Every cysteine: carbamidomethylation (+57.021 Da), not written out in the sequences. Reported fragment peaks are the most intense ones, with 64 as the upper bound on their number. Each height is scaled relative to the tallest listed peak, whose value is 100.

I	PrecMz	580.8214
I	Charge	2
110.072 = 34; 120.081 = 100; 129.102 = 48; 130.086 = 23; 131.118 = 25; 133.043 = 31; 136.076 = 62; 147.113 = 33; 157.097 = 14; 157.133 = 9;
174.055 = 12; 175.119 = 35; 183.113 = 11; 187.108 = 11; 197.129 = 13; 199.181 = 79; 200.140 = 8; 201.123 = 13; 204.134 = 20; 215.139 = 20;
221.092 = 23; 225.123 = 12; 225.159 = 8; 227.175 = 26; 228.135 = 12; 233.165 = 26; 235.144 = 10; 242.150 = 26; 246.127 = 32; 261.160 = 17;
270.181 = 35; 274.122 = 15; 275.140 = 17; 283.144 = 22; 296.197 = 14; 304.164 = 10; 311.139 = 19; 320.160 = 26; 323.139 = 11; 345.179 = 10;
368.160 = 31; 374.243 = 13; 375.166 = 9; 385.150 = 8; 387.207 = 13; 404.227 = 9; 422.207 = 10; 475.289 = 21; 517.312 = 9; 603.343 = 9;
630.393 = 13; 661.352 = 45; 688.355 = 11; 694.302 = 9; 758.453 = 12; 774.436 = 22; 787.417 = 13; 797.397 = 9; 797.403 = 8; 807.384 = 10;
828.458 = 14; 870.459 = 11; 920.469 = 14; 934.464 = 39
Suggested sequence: ILCIGETGLGK
Certainty: 0.99
Formula: C50H89N13O16S
Calculated monoisotopic mass: 1159.6271 Da
Precursor mass error: +1.0 ppm
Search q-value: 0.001
Measured neutral mass: 1159.628 Da
Order taken from the database: G5-E6, G8-L9
Peaks accounted for:
  199.181 a2
  129.102 y1-H2O
  661.352 y7
  934.464 y9
  147.113 y1
  133.043 immonium C(cam)
  227.175 b2
  130.086 y1-NH3
  774.436 y8
  475.289 y5
  204.134 y2
  387.207 b3
  374.243 y4
  228.135 int(GLG)
  187.108 y2-NH3

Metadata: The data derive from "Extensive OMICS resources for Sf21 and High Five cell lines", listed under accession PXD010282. The study's record names Spodoptera frugiperda and Trichoplusia ni. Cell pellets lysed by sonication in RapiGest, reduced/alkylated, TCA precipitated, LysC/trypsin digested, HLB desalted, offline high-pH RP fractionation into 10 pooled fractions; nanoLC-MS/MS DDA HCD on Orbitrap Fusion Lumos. The sample: strain: Sf21; material: cells; extract: tryptic peptides, high pH reversed-phase prefractionated; method: MaxQuant Andromeda peak list, HCD FTMS. The sample was digested using trypsin. Processing: isotope clusters collapsed and converted to charge 1; other peaks left as measured.